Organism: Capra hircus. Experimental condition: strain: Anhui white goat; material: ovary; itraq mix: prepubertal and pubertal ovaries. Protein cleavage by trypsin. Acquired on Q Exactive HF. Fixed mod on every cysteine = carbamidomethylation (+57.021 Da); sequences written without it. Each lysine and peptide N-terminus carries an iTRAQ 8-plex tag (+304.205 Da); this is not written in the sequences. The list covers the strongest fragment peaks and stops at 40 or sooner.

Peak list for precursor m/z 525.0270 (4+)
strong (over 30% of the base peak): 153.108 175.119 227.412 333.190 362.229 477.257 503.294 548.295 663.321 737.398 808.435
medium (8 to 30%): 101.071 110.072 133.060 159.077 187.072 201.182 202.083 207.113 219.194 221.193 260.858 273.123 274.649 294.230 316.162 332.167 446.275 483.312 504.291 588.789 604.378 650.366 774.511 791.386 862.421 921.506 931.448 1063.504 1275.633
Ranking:
1. GDADQASNILASFGLSAR (secure, 99%)
Chemical formula: C82[13C]7H145N26[15N]O31
Theoretical neutral mass: 2096.0805 Da
Precursor mass error: -0.8 ppm
Backbone bonds with an ion: 15 of 17
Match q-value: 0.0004
Protein: Matrin-3 (MATR3, A0A8C2PFC6)
Precursor neutral mass: 2096.079 Da
Order not shown by the fragments: S7-N8, S16-A17
Explained peaks:
175.119	y1+
333.190	y3+
446.275	y4+
503.294	y5+
650.366	y6+
737.398	y7+
808.435	y8+
921.506	y9+
362.229	b1+
477.257	b2+
548.295	b3+
663.321	b4+
791.386	b5+
862.421	b6+
1063.504	b8+
316.162	y3-NH3+
931.448	b7-H2O+
159.077	int. AS
187.072	int. DA
202.083	int. SN
101.071	imm Q